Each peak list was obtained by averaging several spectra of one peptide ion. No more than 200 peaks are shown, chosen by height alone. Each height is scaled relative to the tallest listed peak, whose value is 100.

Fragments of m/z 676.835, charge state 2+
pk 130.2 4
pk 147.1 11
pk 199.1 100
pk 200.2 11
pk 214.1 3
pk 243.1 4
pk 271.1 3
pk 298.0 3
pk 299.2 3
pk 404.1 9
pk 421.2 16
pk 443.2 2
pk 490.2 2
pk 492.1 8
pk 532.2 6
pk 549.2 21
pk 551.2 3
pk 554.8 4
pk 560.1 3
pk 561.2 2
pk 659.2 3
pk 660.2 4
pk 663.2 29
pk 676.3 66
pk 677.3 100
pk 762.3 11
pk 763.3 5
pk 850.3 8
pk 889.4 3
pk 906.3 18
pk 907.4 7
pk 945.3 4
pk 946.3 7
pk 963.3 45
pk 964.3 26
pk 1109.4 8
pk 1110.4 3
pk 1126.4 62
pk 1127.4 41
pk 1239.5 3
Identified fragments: 199.1 = a2; 1126.4 = y11; 963.3 = y10; 1127.4 = y11 M+1; 663.2 = y6; 964.3 = y10 M+1; 549.2 = y5; 906.3 = y9; 421.2 = y3; 147.1 = y1; 762.3 = y7; 404.1 = y3-NH3; 1109.4 = y11-NH3; 492.1 = y4; 946.3 = y10-NH3; 907.4 = y9 M+1; 532.2 = y5-NH3; 763.3 = y7 M+1; 554.8 = y11-H2O^2; 945.3 = y10-H2O; 1110.4 = y11-NH3 M+1; 1239.5 = y12; 889.4 = y9-NH3
What it could be:
1. IIYGGSVNGANC[Carbamidomethyl]K (99%)
Modifications: carbamidomethylation on C12
Theoretical neutral mass: 1351.6554 Da
Residues the ladder does not order: G5-S6, N11-C12

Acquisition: Species sampled: Zea mays. MS/MS fragmentation: HCD. Fragment tolerance: 0.5 m/z.